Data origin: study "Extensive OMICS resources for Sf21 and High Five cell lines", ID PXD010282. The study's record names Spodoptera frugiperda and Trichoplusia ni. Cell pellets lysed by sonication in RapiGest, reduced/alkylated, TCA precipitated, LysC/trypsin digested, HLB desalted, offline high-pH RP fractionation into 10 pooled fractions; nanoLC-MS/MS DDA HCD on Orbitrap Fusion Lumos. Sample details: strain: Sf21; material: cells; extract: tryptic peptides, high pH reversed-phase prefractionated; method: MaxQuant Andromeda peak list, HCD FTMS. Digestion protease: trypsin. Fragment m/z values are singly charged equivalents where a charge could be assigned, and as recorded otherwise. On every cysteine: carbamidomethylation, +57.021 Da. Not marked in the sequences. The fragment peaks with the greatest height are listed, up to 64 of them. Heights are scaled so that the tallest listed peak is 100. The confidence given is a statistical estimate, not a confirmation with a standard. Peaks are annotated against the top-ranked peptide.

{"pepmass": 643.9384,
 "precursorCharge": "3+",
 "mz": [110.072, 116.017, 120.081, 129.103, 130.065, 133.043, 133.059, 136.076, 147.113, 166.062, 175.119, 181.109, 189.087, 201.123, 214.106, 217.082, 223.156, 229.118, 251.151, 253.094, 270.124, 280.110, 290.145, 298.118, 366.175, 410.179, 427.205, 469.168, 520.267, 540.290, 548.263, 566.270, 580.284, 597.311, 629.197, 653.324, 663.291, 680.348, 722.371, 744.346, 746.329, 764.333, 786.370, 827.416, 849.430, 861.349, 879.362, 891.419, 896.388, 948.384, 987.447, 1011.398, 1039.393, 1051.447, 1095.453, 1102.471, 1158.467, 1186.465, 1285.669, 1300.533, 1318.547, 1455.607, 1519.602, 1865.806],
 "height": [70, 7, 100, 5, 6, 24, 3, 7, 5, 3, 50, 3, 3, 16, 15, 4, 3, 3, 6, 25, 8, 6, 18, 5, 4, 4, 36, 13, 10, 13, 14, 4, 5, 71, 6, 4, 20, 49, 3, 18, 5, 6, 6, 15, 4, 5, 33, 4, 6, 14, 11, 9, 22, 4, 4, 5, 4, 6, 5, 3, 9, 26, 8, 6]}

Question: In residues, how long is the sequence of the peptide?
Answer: It has 15 residues.

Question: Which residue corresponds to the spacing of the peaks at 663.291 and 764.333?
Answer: Gap of 101.042 observed, consistent with residue mass 101.048 for threonine (T).

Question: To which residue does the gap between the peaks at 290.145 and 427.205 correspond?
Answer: The spacing of 137.060 matches histidine (H), whose residue mass is 137.059.

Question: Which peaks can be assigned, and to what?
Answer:
Imm-F	120.081
y5	597.311
Imm-H	110.072
y1	175.119
y6-CH4SO	680.348
y3	427.205
b7	879.362
y12-CH4SO	1455.607
int HD	253.094
Imm-C(cam)	133.043
b8	1039.393
b5	663.291
y2	290.145
y6	744.346
y3^2	214.106
y7-CH4SO	827.416
b4	548.263
int HDTD	469.168
y4	540.290
y8-CH4SO	987.447
a4	520.267
a8	1011.398
y11-CH4SO	1318.547
y12	1519.602
a2	270.124
b6	764.333
b2-H2O	280.110
b9	1186.465
int IH	251.151
y9-CH4SO	1102.471
b2	298.118
b6-H2O	746.329
b7-H2O	861.349
y5-NH3	580.284
y3-NH3	410.179
a9	1158.467
int DT	217.082
y7	891.419
int IHD	366.175
y8	1051.447
int DT-CO	189.087
int IH-CO	223.156

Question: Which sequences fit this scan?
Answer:
- (pyro)-QWIHDTDCFM(ox)GLHDR (confidence 0.99)

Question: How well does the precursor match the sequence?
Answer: The deviation from the calculated m/z of 643.9384 is 0.0 ppm.